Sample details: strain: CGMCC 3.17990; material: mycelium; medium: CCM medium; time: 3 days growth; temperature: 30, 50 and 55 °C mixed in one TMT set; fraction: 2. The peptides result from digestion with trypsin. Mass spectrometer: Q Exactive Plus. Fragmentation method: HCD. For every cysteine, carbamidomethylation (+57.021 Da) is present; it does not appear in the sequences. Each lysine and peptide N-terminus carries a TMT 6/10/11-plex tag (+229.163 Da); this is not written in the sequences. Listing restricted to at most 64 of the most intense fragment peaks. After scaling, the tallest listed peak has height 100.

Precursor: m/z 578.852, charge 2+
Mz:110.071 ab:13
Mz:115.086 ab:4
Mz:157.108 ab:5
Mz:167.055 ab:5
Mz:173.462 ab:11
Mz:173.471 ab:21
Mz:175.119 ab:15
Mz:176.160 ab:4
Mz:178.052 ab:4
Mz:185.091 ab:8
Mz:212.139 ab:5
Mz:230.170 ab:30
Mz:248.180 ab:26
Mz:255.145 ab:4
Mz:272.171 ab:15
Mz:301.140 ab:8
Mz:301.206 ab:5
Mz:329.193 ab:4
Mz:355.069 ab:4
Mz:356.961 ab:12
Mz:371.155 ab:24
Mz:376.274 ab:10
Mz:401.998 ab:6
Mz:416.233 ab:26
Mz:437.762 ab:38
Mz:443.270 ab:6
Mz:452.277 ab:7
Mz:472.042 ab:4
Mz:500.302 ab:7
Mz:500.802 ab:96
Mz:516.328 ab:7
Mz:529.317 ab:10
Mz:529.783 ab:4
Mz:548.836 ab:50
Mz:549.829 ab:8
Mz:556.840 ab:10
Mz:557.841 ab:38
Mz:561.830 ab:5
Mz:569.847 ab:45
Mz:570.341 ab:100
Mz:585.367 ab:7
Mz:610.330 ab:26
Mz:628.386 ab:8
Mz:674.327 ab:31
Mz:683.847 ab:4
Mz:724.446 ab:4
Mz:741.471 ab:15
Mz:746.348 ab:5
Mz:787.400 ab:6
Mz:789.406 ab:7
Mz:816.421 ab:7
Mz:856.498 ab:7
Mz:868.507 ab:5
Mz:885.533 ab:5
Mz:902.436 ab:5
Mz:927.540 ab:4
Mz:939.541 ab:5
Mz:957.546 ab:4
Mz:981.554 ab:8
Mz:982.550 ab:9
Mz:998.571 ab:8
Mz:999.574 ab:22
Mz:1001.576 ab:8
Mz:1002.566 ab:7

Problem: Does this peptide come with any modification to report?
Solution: None.

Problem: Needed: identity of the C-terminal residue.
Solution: Arginine, written R.

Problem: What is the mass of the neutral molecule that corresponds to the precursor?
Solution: The value is 1155.689 Da, the product of (m/z − 1.00728) and 2.

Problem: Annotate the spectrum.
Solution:
175.119 → y1+
272.171 → y2+
741.471 → y6+
856.498 → y7+
301.206 → b1+
416.233 → b2+
529.317 → b3+
628.386 → b4+
885.533 → b6+
443.270 → b6++
157.108 → y1-H2O+
255.145 → y2-NH3+
724.446 → y6-NH3+
868.507 → b6-NH3+
569.847 → parent-H2O++
570.341 → parent-NH3++
230.170 → tag ion

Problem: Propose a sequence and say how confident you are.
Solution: {"ADLVTRPR": "high, 99%"}

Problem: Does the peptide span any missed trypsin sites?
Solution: There are none.

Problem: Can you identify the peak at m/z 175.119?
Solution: m/z 175.119 is due to y1+, that is, the last residue (R), charge 1+.

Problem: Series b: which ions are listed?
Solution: b1, b2, b3, b4 and b6.

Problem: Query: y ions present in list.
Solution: y1, y2, y6 and y7.